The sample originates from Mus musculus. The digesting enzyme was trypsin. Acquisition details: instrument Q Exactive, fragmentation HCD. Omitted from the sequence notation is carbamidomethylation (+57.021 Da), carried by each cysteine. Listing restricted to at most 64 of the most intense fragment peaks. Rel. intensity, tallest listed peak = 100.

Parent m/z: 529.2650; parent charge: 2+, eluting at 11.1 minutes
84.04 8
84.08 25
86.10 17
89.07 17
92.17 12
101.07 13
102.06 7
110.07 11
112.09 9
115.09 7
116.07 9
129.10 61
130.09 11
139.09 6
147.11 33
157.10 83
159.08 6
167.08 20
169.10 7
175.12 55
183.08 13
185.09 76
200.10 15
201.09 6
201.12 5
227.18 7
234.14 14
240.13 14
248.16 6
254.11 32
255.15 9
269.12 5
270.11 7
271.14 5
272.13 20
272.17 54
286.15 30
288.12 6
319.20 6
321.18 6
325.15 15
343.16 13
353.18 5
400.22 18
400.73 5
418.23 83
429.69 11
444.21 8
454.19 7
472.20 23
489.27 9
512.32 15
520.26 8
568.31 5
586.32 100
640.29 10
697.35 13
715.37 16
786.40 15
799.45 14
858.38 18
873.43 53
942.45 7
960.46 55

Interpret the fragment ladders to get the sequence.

For the precursor at m/z 529.2650 in charge state 2+, the neutral mass is 1056.515 Da.

y series, read from the C-terminus, beginning at water plus a proton (19.018):
y1 147.11: +128.09 = K
y2 234.14: +87.03 = S
y3 321.18: +87.04 = S
y4 418.23: +97.05 = P
y5 489.27: +71.04 = A
y6 586.32: +97.05 = P
y7 715.37: +129.05 = E
y8 786.40: +71.03 = A
y9 873.43: +87.03 = S
y10 960.46: +87.03 = S
How far from the last y ion to MH+? 97.06 = P

b-ion ladder, read starting at the N-terminus, from a single proton (1.007):
b2 185.09: +184.08 = maybe P + S; order not shown
b3 272.13: +87.04 = S
b4 343.16: +71.03 = A
b5 472.20: +129.04 = E
b7 640.29: +168.09 = maybe A + P; order not shown

The assignment is PSSAEPAPSSK, and calculation gives its mass as 1056.509 Da.

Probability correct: 0.99
Peaks accounted for:
mz,ion
147.11,y1
234.14,y2
321.18,y3
418.23,y4
489.27,y5
586.32,y6
715.37,y7
786.40,y8
873.43,y9
960.46,y10
185.09,b2
272.13,b3
343.16,b4
472.20,b5
640.29,b7
129.10,y1-H2O
130.09,y1-NH3
400.22,y4-H2O
568.31,y6-H2O
697.35,y7-H2O
942.45,y10-H2O
167.08,b2-H2O
254.11,b3-H2O
325.15,b4-H2O
454.19,b5-H2O
157.10,a2
444.21,a5
520.26,precursor-H2O++
159.08,int(SA)
169.10,int(PA)
183.08,int(AE-H2O)
201.09,int(AE)
270.11,int(SAE-H2O)
288.12,int(SAE)
353.18,int(PAPS)
84.04,immonium E-H2O
84.08,immonium K-NH3
102.06,immonium E